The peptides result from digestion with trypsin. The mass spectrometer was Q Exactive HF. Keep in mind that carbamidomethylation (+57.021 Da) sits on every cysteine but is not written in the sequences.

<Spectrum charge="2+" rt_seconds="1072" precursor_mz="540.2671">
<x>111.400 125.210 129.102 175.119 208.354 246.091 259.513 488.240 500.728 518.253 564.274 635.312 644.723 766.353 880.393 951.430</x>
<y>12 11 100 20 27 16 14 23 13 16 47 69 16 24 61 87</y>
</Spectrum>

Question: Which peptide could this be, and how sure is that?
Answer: KANMASSSQR
Confidence: 0.99

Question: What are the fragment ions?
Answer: 175.119 = y1 | 246.091 = int. NM | 564.274 = y5 | 635.312 = y6 | 766.353 = y7 | 880.393 = y8 | 951.430 = y9

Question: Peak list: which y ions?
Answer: y1, y5, y6, y7, y8 and y9.

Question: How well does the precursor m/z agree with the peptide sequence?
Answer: The theoretical m/z is 540.2667, which gives an error of +0.7 ppm.